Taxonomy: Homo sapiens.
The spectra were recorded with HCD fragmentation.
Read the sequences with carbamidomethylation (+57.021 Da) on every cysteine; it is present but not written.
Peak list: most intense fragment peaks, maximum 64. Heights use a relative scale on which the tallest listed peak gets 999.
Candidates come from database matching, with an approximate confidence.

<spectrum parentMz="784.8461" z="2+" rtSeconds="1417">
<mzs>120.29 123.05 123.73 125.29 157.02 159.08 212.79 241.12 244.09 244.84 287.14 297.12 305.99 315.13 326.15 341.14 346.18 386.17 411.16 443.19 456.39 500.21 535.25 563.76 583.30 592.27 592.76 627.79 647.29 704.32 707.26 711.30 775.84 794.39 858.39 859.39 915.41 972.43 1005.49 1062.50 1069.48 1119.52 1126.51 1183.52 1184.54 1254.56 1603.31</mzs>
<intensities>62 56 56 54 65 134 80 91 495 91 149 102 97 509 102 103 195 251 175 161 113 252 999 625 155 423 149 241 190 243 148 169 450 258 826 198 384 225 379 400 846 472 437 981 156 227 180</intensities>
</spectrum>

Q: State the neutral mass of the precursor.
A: With 1.00728 as the proton mass, (m/z − 1.00728) × 2 = 1567.678 Da.

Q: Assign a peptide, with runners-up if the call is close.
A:
- DAGAAGGPGGPGGPGM(ox)GNR	firm

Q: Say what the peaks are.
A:
159.08 a2
244.09 b3
287.14 a4
297.12 b4-H2O
315.13 b4
346.18 y3
386.17 b5
443.19 b6
500.21 b7
535.25 y12²⁺
563.76 y13²⁺
583.30 y6-CH4SO
592.27 y14²⁺
627.79 y15²⁺
647.29 y6
704.32 y7
711.30 b10
775.84 parent-H2O²⁺
794.39 y9-CH4SO
858.39 y9
915.41 y10
972.43 y11
1062.50 y13-CH4SO
1069.48 y12
1119.52 y14-CH4SO
1126.51 y13
1183.52 y14
1254.56 y15

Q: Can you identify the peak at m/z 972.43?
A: The peak at m/z 972.43 belongs to y11, i.e. the last 11 residues (GGPGGPGMGNR), charge 1+.

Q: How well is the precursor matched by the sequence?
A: Compared with the calculated m/z (784.8472), the error amounts to -1.3 ppm.

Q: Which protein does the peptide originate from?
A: Small ribosomal subunit protein uS5 (RPS2, P15880), residues 4 to 22.

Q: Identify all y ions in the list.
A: y3, y6, y7, y9, y10, y11, y12, y13, y14 and y15.